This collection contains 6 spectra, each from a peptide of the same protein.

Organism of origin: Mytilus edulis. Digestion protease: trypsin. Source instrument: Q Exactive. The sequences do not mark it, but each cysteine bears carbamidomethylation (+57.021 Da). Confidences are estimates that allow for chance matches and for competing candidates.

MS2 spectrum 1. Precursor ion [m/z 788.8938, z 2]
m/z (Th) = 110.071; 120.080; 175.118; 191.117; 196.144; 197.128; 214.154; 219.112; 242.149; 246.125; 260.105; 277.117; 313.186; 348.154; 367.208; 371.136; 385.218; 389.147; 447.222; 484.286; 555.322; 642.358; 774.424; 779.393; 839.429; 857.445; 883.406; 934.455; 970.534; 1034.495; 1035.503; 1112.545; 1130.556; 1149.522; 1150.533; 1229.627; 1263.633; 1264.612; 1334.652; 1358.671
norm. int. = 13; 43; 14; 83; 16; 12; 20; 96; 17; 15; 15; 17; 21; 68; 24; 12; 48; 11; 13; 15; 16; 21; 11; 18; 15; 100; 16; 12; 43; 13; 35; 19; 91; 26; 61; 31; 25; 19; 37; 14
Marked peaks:
110.071	imm(H)
120.080	imm(F)
191.117	a2
219.112	b2
260.105	int(VC)
277.117	int(FE)
348.154	b3
367.208	y3-H2O
371.136	int(EVC-H2O)
385.218	y3
389.147	int(EVC)
447.222	b4
484.286	y4
555.322	y5
642.358	y6
839.429	y8-H2O
857.445	y8
970.534	y9
1112.545	y10-H2O
1130.556	y10
1229.627	y11
1358.671	y12
Call: AFEVCISQSAVHTK
Confidence in the match: 0.99

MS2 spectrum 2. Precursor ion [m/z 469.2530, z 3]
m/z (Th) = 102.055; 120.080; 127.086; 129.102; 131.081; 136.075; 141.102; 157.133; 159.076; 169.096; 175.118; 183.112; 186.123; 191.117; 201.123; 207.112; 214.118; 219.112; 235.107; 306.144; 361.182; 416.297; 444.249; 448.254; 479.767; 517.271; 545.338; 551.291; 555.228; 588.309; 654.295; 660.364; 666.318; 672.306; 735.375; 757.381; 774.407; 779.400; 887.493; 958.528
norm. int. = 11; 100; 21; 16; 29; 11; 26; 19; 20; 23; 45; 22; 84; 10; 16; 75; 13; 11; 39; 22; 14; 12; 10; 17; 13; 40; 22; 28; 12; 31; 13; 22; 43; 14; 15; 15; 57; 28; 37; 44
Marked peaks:
102.055	imm(E)
120.080	imm(F)
175.118	y1
186.123	a2
191.117	int(FA-CO)
207.112	int(SF-CO)
214.118	b2
219.112	int(FA)
235.107	int(SF)
306.144	int(SFA)
416.297	y3
444.249	y7^2
479.767	y8^2
545.338	y4
588.309	y10-NH3^2
660.364	y5
757.381	y6-NH3
774.407	y6
887.493	y7
958.528	y8
Call: NVSFALNDEIKR
Confidence in the match: 0.99

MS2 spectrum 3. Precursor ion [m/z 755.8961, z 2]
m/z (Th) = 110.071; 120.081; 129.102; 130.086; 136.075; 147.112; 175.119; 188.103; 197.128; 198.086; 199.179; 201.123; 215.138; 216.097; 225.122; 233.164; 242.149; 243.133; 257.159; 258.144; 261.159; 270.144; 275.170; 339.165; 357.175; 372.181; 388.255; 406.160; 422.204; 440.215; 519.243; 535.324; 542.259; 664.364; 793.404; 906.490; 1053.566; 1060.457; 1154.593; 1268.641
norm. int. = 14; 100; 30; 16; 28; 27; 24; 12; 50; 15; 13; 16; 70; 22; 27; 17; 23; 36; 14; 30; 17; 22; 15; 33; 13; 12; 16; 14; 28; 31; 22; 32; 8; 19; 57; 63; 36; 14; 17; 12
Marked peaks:
120.081	imm(F)
129.102	y1-H2O
130.086	y1-NH3
147.112	y1
188.103	int(NT-CO)
198.086	int(NT-H2O)
215.138	a2
216.097	int(NT)
225.122	b2-H2O
233.164	int(FI-CO)
242.149	int(LQ)
243.133	b2
257.159	y2-H2O
258.144	y2-NH3
261.159	int(FI)
275.170	y2
339.165	b3-H2O
357.175	b3
388.255	y3
406.160	int(EEF)
440.215	b4-H2O
519.243	int(FIEE)
535.324	y4
664.364	y5
793.404	y6
906.490	y7
1053.566	y8
1154.593	y9
1268.641	y10
Call: ELNTFIEEFLQK
Confidence in the match: 0.99

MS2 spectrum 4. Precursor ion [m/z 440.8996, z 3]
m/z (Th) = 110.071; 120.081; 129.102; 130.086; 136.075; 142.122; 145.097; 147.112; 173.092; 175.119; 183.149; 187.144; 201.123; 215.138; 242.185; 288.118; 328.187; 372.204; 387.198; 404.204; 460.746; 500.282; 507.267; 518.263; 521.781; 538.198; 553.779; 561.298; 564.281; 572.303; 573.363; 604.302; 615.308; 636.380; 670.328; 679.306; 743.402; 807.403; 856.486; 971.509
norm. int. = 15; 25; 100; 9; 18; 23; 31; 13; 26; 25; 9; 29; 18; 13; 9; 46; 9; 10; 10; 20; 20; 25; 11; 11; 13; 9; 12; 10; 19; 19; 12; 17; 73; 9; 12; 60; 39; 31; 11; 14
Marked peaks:
175.119	y1
187.144	a2
215.138	b2
288.118	int(TAD)
372.204	y6-CH4SO^2
387.198	y3-CH4SO
404.204	y6^2
460.746	y7^2
500.282	y4-CH4SO
518.263	y8^2
521.781	y9-CH4SO^2
553.779	y9^2
564.281	y4
572.303	y10-CH4SO^2
604.302	y10^2
615.308	y5-CH4SO
679.306	y5
743.402	y6-CH4SO
807.403	y6
856.486	y7-CH4SO
971.509	y8-CH4SO
Call: ITADLKDIM[Oxidation]ER
Confidence in the match: 0.99

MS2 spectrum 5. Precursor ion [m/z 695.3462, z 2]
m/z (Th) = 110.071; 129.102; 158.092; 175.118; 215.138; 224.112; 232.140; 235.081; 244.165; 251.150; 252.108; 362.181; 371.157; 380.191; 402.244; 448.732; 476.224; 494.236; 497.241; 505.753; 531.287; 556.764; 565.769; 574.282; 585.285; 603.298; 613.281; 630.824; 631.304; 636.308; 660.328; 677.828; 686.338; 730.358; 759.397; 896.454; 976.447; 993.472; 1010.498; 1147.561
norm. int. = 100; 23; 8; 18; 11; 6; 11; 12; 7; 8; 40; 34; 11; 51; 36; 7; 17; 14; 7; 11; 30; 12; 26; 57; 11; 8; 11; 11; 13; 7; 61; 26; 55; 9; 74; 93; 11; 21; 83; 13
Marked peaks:
110.071	imm(H)
158.092	y1-NH3
175.118	y1
215.138	a2
224.112	int(HN-CO)
232.140	y2
251.150	int(LH)
252.108	int(HN)
362.181	b3-H2O
380.191	b3
402.244	y4
448.732	y8^2
476.224	b4-H2O
494.236	b4
497.241	y9-NH3^2
505.753	y9^2
531.287	y5
565.769	y10-NH3^2
574.282	y10^2
613.281	b5-H2O
630.824	y11^2
660.328	y6
686.338	prec-H2O^2
730.358	b6
759.397	y7
896.454	y8
993.472	y9-NH3
1010.498	y9
1147.561	y10
Call: ELHNHVEEGLGR
Confidence in the match: 0.99

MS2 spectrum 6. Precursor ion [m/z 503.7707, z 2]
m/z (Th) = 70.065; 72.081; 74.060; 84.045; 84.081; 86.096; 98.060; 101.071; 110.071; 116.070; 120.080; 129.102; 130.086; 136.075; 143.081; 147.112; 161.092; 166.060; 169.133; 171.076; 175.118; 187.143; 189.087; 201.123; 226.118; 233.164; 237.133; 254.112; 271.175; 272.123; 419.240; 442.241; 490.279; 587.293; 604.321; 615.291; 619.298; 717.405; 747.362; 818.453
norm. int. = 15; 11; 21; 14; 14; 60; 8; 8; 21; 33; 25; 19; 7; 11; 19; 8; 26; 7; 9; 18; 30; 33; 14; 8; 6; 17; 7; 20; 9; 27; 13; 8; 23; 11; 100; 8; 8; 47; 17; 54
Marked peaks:
74.060	imm(T)
86.096	imm(L/I)
161.092	a2
171.076	b2-H2O
175.118	y1
189.087	b2
237.133	y4-NH3^2
271.175	y2-NH3
272.123	b3-H2O
419.240	y3
490.279	y4
587.293	y5-NH3
604.321	y5
717.405	y6
818.453	y7
Call: STTINAMLR
Confidence in the match: 0.99

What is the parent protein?
MFN2 (MEDL_27245, A0A8S3RX23).

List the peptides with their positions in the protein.
STTINAMLR (126-134), AFEVCISQSAVHTK (345-358), ITADLKDIMER (369-379), NVSFALNDEIKR (430-441), ELHNHVEEGLGR (466-477), ELNTFIEEFLQK (683-694).

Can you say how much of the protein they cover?
70 of 756 residues, which is 9%.